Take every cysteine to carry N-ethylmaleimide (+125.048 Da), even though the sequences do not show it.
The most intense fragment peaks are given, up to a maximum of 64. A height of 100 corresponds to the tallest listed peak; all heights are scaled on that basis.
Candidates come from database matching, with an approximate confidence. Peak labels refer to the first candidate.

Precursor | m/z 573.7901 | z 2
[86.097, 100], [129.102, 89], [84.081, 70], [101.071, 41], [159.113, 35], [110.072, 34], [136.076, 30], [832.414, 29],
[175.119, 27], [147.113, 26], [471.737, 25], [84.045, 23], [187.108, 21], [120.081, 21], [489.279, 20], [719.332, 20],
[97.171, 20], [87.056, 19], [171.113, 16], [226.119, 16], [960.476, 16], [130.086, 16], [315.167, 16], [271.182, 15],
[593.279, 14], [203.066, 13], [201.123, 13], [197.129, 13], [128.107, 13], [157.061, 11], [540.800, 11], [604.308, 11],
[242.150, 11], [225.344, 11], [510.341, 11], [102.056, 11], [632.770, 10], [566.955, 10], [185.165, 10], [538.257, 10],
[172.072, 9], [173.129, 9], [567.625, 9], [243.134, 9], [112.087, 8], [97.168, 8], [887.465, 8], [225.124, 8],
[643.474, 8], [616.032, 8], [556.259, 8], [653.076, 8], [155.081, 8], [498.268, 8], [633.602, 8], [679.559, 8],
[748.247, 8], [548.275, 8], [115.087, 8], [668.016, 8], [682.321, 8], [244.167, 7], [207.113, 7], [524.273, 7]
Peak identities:
mz,ion
84.045,Q-NH3 immonium
86.097,L/I immonium
87.056,N immonium
101.071,Q immonium
112.087,R-NH3 immonium
159.113,a2
175.119,y1
187.108,b2
315.167,b3
471.737,y8-H2O²⁺
489.279,y4
604.308,y5
719.332,y6
832.414,y7
960.476,y8
Candidates, best first: {"SVQLDDSINR": "near certain"}
PTMs: none; Theoretical neutral mass: 1145.5677 Da; Explained intensity: 37%; Bond coverage: 6 of 9; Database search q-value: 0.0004; Protein match: Girdin, isoform A (Girdin, Q9VZT7); Stretches of unproven order: S1-V2, S7-N9

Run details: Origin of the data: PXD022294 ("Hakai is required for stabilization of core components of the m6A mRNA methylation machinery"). Sample from Drosophila melanogaster. The digesting enzyme was trypsin. The spectra come from Q Exactive Plus, and fragmentation was by HCD.